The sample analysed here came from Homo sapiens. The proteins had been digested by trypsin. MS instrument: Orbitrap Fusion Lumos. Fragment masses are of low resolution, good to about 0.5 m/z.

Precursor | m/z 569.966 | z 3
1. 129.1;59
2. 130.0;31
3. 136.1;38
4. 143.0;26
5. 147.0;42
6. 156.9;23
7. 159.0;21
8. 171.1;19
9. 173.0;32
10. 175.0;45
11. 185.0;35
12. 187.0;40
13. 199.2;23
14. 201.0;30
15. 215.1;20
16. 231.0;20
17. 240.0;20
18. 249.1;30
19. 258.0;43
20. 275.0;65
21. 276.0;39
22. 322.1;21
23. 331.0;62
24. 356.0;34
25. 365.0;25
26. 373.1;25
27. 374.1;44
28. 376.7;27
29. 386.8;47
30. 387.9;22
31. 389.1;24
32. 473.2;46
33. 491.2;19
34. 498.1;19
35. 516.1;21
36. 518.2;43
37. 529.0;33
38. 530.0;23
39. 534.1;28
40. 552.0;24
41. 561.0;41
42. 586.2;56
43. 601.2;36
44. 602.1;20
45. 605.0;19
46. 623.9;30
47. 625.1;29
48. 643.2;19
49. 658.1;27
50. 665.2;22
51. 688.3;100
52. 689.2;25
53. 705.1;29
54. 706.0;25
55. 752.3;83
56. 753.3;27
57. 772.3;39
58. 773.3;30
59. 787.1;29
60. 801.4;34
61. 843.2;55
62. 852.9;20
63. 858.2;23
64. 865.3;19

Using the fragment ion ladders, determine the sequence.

Precursor neutral mass is 1706.876 Da (m/z 569.966, charge state 3+).

Take water plus a proton (19.018) as the start and read the y series from the C-terminus:
y1 175.0: +156.0 = R
y3 389.1: +214.1 = maybe D + V, or L/I + T; order not shown
y4 518.2: +129.1 = E
y5 665.2: +147.0 = a mass that would fit F, or M(+15.99)
y6 752.3: +87.1 = S
y7 865.3: +113.0 = L/I
What remains between the final y ion and the whole peptide (MH+)? 842.6 = an unread stretch

b series, reading in from the N-terminus, initial value a proton (1.007):
b2 275.0: +274.0 = a mass that would fit H + H
b3 374.1: +99.1 = V
b4 473.2: +99.1 = V
b5 586.2: +113.0 = L/I
b6 643.2: +57.0 = G
b7 772.3: +129.1 = E

Given the precursor mass, the b ion at 772.3 and the y ion at 865.3 break bonds that are 71.3 apart: A

These steps get as far as {274.0}VVLGEALS{147.0}E{214.1}R, leaving the gaps open. Each L may be isoleucine.

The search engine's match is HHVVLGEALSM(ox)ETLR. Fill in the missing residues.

274.0 Da is HH, whose residues add up to 274.118.
147.0 Da is M(ox), whose residues add up to 147.035.
214.1 Da is TL, whose residues add up to 214.132.
The peptide's calculated mass is 1706.877 Da.

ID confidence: 0.99
Interpreted peaks: {"y1": 175.0, "b2": 275.0, "b6^2": 322.1, "b3-H2O": 356.0, "b3": 374.1, "y6^2": 376.7, "b7^2": 386.8, "y3": 389.1, "b4": 473.2, "y4": 518.2, "b5": 586.2, "b6": 643.2, "y5": 665.2, "y6": 752.3, "y6 13C": 753.3, "b7": 772.3, "y7": 865.3}